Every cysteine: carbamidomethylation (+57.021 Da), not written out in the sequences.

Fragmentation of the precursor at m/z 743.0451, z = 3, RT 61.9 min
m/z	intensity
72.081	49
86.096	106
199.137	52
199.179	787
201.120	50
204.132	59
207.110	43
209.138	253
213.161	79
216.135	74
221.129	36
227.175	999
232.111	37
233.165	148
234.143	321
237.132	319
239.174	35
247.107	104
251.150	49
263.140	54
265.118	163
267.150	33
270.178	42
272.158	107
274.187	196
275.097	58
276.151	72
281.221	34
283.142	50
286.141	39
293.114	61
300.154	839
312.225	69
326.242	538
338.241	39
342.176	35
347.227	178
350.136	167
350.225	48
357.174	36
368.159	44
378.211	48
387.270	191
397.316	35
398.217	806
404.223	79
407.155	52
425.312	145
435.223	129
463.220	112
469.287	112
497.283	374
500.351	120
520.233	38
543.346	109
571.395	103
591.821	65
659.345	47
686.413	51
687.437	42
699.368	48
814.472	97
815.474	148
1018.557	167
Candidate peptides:
1) FLHVPDTFDGHFDGVPVLSK - 65%
2) FLHVPDTFDGHFDGVPVISK - 25%
These differ only by I and L, which have the same mass.
Measured neutral mass: 2226.113 Da
Fragment matches (top candidate): y(2) = 234.14 | y(3) = 347.23 | y(5) = 543.35 | y(7)^2 = 350.23 | y(8) = 814.47 | b(3) = 398.22 | b(4) = 497.28 | y(2)-H2O = 216.14 | a(2) = 233.17 | a(4) = 469.29 | immonium V = 72.08 | immonium L/I = 86.10

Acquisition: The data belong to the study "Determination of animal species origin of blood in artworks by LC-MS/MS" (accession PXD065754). Recorded for this sample: extract: tryptic peptide digest. The protease used was trypsin. Acquisition was done on timsTOF HT.